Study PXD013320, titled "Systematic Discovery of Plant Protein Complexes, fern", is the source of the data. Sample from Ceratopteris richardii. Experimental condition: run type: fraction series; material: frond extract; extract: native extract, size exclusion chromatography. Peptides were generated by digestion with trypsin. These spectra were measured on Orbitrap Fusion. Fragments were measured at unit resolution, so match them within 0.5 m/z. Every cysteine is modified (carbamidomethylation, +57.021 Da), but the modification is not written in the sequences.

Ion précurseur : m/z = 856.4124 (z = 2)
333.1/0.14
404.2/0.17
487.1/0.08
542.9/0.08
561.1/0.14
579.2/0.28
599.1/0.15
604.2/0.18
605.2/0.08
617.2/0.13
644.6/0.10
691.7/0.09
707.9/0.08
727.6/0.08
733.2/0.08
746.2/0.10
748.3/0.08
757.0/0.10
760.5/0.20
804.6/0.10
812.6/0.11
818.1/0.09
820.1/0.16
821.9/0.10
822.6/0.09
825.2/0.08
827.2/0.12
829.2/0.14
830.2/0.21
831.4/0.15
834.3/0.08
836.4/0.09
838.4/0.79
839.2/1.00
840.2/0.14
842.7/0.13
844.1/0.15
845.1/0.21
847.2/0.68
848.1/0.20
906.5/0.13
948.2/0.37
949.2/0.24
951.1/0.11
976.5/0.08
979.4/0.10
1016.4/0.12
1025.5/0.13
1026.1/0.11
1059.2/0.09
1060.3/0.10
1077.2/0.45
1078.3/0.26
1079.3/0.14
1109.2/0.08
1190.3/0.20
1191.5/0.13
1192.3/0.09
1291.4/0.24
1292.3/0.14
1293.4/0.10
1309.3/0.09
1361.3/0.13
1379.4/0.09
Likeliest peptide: TSMTTLETNESLASAR
Confidence: very strong
Formula: C68H118N20O29S | Precursor mass error: +0.5 ppm | Bond coverage: 7 of 15 | Protein: NADH:flavin oxidoreductase/NADH oxidase N-terminal domain-containing protein (KP509_11G058100, A0A8T2TUW8) | Protein's organism: Ceratopteris richardii | Neutral mass: 1710.810 Da | Residues whose order the peaks leave open: T1-T5, T8-N9, S11-L12, S14-R16
Ion assignments: 333.1 -> y3 | 404.2 -> y4 | 604.2 -> y6 | 605.2 -> y6+i | 617.2 -> b6-H2O | 733.2 -> y7 | 746.2 -> b7-H2O | 829.2 -> y8-H2O | 830.2 -> y8-NH3 | 948.2 -> y9 | 949.2 -> y9+i | 979.4 -> b9 | 1060.3 -> y10-NH3 | 1077.2 -> y10 | 1078.3 -> y10+i | 1190.3 -> y11 | 1191.5 -> y11+i | 1291.4 -> y12 or b12-NH3 | 1361.3 -> b13-H2O | 1379.4 -> b13